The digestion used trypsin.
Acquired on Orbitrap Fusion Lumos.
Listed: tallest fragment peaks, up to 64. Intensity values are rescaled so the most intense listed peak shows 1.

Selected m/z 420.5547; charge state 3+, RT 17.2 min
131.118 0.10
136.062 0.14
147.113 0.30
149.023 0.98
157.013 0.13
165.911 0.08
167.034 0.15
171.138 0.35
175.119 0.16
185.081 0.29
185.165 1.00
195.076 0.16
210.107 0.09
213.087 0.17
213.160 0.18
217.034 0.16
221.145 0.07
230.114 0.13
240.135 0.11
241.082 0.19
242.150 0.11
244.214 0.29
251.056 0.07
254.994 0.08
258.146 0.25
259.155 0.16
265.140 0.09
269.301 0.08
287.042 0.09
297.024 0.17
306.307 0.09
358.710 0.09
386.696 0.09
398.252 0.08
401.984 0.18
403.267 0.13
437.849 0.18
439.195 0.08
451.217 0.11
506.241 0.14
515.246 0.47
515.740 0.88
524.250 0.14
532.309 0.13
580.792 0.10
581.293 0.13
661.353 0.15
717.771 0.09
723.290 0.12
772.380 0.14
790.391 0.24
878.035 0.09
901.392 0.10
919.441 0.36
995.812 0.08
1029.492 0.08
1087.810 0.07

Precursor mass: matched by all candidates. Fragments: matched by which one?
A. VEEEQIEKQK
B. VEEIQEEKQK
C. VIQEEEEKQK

(C)

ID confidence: 99%
Marked peaks:
a2: 185.165
y8-NH3(2+): 515.740
y8-H2O(2+): 515.246
y7: 919.441
y1: 147.113
y2-NH3: 258.146
y6: 790.391
b2: 213.160
y5: 661.353
y6-H2O: 772.380
y8(2+): 524.250
b5-H2O: 581.293
y3: 403.267
y4: 532.309
internal IQ: 242.150
y7-H2O(2+): 451.217
y9(2+): 580.792
y6-H2O(2+): 386.696
y8-H2O: 1029.492